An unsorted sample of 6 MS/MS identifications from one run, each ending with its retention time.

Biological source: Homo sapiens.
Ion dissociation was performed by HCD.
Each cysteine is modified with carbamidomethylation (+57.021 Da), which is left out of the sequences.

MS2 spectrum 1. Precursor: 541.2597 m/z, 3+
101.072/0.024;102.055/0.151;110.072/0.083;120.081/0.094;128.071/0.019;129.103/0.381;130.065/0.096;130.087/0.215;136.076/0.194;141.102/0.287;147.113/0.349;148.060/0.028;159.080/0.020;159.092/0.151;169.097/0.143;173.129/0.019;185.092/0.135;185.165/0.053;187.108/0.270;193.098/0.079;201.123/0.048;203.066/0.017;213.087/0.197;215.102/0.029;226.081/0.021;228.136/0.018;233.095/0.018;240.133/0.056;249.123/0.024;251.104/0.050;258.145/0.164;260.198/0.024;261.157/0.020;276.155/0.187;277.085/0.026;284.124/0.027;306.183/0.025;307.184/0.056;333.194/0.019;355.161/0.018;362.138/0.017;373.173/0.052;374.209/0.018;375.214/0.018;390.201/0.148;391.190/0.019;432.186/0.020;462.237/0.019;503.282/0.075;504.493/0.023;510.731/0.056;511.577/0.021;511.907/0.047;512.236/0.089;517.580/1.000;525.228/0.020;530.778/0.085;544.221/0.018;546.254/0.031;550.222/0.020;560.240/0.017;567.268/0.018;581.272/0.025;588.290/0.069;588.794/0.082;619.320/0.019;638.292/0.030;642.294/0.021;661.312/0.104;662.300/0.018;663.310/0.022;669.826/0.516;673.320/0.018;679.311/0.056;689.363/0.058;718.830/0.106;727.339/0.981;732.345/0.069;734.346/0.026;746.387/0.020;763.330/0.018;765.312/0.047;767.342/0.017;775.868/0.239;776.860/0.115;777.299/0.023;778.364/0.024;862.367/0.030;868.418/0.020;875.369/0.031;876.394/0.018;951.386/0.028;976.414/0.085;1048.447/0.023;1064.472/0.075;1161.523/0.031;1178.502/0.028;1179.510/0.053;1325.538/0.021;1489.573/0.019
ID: APDYDRSQWLNEK
Confidence: very strong
Could also be: none close
Ion assignments: [(147.113, "y_1"), (276.155, "y_2"), (390.201, "y_3"), (503.282, "y_4"), (689.363, "y_5"), (530.778, "y_8^2"), (588.290, "y_9^2"), (669.826, "y_10^2"), (727.339, "y_11^2"), (775.868, "y_12^2"), (517.580, "y_12^3"), (169.097, "b_2"), (284.124, "b_3"), (560.240, "b_9^2"), (129.103, "y_1-18"), (130.087, "y_1-17"), (258.145, "y_2-18"), (373.173, "y_3-17"), (661.312, "y_10-17^2"), (718.830, "y_11-17^2"), (767.342, "y_12-17^2"), (141.102, "a_2"), (185.092, "internal-PD-28"), (213.087, "internal-PD"), (228.136, "internal-LN"), (550.222, "internal-DYDR"), (101.072, "imm Q"), (102.055, "imm E"), (136.076, "imm Y"), (159.092, "imm W"), (588.794, "y_9^2 isotope")]
RT: 88.4 min

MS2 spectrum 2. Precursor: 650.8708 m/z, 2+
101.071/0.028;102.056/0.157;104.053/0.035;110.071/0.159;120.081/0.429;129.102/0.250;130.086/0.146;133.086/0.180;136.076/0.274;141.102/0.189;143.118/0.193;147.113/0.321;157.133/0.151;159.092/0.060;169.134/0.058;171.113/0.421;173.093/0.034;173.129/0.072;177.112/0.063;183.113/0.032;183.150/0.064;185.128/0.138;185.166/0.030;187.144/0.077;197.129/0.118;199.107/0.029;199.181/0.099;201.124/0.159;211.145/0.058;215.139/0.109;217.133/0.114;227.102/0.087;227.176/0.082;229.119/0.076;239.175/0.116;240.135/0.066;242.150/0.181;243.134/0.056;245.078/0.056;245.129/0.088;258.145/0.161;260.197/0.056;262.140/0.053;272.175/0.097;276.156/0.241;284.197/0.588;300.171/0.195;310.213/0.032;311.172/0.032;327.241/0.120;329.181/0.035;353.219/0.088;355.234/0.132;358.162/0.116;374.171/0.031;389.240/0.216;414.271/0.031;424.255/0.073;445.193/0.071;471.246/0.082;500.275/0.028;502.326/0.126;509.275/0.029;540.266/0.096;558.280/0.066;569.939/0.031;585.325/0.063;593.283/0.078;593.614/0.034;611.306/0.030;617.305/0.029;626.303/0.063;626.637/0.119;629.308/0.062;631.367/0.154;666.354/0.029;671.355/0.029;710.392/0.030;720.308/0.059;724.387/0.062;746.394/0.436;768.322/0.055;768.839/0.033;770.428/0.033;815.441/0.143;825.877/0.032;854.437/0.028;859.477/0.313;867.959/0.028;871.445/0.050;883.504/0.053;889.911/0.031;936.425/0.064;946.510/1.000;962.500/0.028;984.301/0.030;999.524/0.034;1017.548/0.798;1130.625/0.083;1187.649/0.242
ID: LGLASIDELIEK
Confidence: very strong
Could also be: none close
Ion assignments: [(147.113, "y_1"), (276.156, "y_2"), (389.240, "y_3"), (502.326, "y_4"), (631.367, "y_5"), (746.394, "y_6"), (859.477, "y_7"), (946.510, "y_8"), (1017.548, "y_9"), (509.275, "y_9^2"), (1130.625, "y_10"), (1187.649, "y_11"), (171.113, "b_2"), (284.197, "b_3"), (355.234, "b_4"), (129.102, "y_1-18"), (130.086, "y_1-17"), (258.145, "y_2-18"), (500.275, "y_9-18^2"), (585.325, "y_11-18^2"), (424.255, "b_5-18"), (143.118, "a_2"), (327.241, "a_4"), (157.133, "internal-LA-28"), (173.129, "internal-SI-28"), (183.113, "internal-SI-18"), (185.128, "internal-LA"), (199.181, "internal-LI-28"), (201.124, "internal-SI"), (215.139, "internal-EL-28"), (227.176, "internal-LI"), (229.119, "internal-ID"), (242.150, "internal-GLA"), (243.134, "internal-EL"), (245.078, "internal-DE"), (329.181, "internal-GLAS"), (358.162, "internal-IDE"), (445.193, "internal-SIDE"), (471.246, "internal-IDEL"), (102.056, "imm E")]
RT: 185.2 min

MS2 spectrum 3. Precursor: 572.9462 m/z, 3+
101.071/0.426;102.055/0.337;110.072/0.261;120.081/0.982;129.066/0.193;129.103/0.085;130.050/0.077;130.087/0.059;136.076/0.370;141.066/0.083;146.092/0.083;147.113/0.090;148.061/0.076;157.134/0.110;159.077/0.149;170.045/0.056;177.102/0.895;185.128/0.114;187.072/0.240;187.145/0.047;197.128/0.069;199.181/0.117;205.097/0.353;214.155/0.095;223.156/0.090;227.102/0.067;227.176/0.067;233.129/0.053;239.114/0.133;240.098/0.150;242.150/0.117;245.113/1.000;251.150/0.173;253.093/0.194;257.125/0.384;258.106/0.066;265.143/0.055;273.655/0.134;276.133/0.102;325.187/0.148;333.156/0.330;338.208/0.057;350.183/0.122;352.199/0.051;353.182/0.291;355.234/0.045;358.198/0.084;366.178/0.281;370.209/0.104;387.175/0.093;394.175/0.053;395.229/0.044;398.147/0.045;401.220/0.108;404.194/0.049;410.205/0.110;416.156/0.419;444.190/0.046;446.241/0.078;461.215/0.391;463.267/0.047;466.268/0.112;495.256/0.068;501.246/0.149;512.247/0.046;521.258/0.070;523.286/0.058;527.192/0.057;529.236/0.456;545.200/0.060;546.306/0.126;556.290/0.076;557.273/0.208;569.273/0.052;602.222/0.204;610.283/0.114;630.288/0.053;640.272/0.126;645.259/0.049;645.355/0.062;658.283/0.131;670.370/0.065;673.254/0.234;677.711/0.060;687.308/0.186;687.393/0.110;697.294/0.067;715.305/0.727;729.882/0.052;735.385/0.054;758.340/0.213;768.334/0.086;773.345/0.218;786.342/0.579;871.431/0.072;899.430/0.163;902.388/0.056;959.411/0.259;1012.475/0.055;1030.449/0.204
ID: GFQQILAGEYDHLPE
Confidence: very strong
Could also be: none close
Ion assignments: [(148.061, "y_1"), (245.113, "y_2"), (358.198, "y_3"), (495.256, "y_4"), (610.283, "y_5"), (773.345, "y_6"), (387.175, "y_6^2"), (902.388, "y_7"), (959.411, "y_8"), (1030.449, "y_9"), (205.097, "b_2"), (333.156, "b_3"), (461.215, "b_4"), (130.050, "y_1-18"), (227.102, "y_2-18"), (444.190, "b_4-17"), (556.290, "b_5-18"), (557.273, "b_5-17"), (177.102, "a_2"), (242.150, "internal-LAG"), (355.234, "internal-QIL"), (366.178, "internal-DHL"), (370.209, "internal-QQI"), (404.194, "internal-FQQ"), (416.156, "internal-YDH"), (545.200, "internal-EYDH"), (101.071, "imm Q"), (102.055, "imm E"), (110.072, "imm H"), (120.081, "imm F"), (136.076, "imm Y")]
RT: 178.2 min

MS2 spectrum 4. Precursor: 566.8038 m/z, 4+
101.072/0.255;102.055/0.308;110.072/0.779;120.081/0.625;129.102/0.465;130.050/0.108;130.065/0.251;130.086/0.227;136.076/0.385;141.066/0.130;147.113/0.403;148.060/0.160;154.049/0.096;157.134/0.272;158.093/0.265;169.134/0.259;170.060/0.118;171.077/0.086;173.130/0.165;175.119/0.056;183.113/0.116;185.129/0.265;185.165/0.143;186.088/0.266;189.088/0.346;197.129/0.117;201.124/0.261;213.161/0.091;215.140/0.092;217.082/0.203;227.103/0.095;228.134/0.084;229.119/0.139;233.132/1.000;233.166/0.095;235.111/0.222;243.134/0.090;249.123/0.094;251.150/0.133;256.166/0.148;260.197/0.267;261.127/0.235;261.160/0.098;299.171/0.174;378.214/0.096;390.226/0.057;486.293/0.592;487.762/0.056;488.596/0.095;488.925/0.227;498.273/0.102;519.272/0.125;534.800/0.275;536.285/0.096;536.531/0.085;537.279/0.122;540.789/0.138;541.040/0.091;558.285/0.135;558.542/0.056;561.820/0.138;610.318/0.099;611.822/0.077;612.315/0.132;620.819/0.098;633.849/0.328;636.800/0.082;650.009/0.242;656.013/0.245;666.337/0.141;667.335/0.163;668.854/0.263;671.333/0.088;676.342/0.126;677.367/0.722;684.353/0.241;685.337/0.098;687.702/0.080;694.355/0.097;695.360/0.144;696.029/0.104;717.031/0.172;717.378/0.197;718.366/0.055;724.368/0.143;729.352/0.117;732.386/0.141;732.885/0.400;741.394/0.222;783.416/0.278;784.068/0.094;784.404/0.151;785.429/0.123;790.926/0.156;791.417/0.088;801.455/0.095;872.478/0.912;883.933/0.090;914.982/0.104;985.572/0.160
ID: NAIHTFVQSGSHLAAREKANL
Confidence: very strong
Could also be: none close
Ion assignments: [(801.455, "y_7"), (872.478, "y_8"), (985.572, "y_9"), (561.820, "y_10^2"), (633.849, "y_12^2"), (677.367, "y_13^2"), (741.394, "y_14^2"), (790.926, "y_15^2"), (914.982, "y_17^2"), (610.318, "y_17^3"), (656.013, "y_18^3"), (717.378, "y_20^3"), (186.088, "b_2"), (299.171, "b_3"), (537.279, "b_5"), (684.353, "b_6"), (783.416, "b_7"), (732.386, "b_14^2"), (650.009, "b_18^3"), (228.134, "y_2-18"), (229.119, "y_2-17"), (668.854, "y_13-17^2"), (732.885, "y_14-17^2"), (519.272, "b_5-18"), (666.337, "b_6-18"), (158.093, "a_2"), (256.166, "internal-LAA"), (101.072, "imm Q"), (102.055, "imm E"), (110.072, "imm H"), (120.081, "imm F")]
RT: 116.8 min

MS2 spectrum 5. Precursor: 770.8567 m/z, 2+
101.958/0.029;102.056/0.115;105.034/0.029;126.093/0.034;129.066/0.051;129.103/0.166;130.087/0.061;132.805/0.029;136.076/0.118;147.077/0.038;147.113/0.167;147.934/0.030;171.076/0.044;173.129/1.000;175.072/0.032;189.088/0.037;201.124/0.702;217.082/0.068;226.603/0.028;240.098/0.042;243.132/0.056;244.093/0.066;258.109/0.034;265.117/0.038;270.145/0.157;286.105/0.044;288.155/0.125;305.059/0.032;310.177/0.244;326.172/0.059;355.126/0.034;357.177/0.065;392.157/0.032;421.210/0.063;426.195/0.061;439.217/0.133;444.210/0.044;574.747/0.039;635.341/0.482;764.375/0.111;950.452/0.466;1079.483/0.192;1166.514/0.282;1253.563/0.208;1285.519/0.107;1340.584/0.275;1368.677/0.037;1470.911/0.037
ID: SLSSSEGEEPVEYK
Confidence: very strong
Could also be: none close
Ion assignments: [(147.113, "y_1"), (310.177, "y_2"), (439.217, "y_3"), (635.341, "y_5"), (764.375, "y_6"), (950.452, "y_8"), (1079.483, "y_9"), (1166.514, "y_10"), (1253.563, "y_11"), (1340.584, "y_12"), (201.124, "b_2"), (288.155, "b_3"), (129.103, "y_1-18"), (130.087, "y_1-17"), (421.210, "y_3-18"), (270.145, "b_3-18"), (357.177, "b_4-18"), (444.210, "b_5-18"), (173.129, "a_2"), (147.077, "internal-SS-28"), (175.072, "internal-SS"), (189.088, "internal-SE-28"), (217.082, "internal-SE"), (326.172, "internal-EPV"), (102.056, "imm E"), (136.076, "imm Y")]
RT: 73.6 min

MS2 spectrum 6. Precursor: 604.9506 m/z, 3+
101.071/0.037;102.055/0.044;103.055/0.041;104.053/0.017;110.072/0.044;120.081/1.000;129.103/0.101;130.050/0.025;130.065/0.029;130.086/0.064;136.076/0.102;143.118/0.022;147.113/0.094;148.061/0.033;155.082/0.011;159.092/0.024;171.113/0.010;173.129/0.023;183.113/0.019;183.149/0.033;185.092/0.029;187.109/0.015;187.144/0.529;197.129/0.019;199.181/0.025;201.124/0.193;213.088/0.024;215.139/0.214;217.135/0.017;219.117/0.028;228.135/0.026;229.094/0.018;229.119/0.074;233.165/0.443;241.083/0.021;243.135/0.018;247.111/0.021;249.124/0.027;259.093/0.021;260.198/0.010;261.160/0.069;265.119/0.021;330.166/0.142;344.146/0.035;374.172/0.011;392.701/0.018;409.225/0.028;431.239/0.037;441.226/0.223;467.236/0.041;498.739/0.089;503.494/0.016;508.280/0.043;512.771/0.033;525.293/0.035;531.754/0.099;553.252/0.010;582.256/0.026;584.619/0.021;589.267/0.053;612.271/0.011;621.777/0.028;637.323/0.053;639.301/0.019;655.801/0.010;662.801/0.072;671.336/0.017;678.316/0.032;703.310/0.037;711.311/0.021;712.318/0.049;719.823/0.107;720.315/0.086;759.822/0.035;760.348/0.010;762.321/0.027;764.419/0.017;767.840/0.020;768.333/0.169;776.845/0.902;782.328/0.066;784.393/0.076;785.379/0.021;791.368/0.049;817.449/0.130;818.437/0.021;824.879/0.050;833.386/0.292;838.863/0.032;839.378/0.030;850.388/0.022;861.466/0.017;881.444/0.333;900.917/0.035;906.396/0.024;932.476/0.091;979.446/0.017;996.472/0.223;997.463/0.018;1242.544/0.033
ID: FLNNFDRDMNRLEE
Confidence: very strong
Could also be: none close
Ion assignments: [(148.061, "y_1"), (791.368, "y_6"), (906.396, "y_7"), (531.754, "y_8^2"), (589.267, "y_9^2"), (662.801, "y_10^2"), (719.823, "y_11^2"), (776.845, "y_12^2"), (261.160, "b_2"), (833.386, "b_13^2"), (130.050, "y_1-18"), (259.093, "y_2-18"), (711.311, "y_11-17^2"), (767.840, "y_12-18^2"), (768.333, "y_12-17^2"), (824.879, "b_13-17^2"), (233.165, "a_2"), (215.139, "internal-LE-28"), (228.135, "internal-LN"), (229.094, "internal-NN"), (243.135, "internal-LE"), (102.055, "imm E"), (104.053, "imm M"), (120.081, "imm F")]
RT: 130.1 min